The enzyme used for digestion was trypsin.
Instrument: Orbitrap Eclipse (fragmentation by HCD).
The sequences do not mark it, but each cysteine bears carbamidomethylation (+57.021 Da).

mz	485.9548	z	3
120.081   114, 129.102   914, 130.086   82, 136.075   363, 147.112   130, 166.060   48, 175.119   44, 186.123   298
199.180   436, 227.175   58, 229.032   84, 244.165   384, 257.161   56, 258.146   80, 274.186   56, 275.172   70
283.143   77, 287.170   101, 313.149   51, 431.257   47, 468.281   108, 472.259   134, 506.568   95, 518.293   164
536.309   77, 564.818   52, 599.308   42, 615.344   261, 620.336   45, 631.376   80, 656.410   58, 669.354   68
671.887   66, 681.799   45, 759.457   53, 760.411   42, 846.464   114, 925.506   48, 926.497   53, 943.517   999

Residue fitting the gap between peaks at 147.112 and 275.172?
Difference 128.060, in line with glutamine (Q) (residue mass 128.059).

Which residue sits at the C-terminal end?
Lysine, K.

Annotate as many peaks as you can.
129.102 [y1-H2O], 130.086 [y1-NH3], 147.112 [y1], 186.123 [internal GK], 199.180 [a2], 227.175 [b2], 257.161 [y2-H2O], 258.146 [y2-NH3], 275.172 [y2], 287.170 [internal TGK], 313.149 [internal PSGA], 431.257 [y4], 472.259 [y10++], 518.293 [y5], 536.309 [y11++], 564.818 [y12++], 615.344 [y13++], 631.376 [y6], 671.887 [y14++], 846.464 [y9], 925.506 [y10-H2O], 926.497 [y10-NH3], 943.517 [y10]

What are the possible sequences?
IITGKPSGAISGVQK
Est. probability: 99%

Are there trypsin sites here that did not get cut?
The peptide contains none.

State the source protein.
Serine/threonine-protein kinase TBK1 (TBK1, Q9UHD2), residues 237 to 251.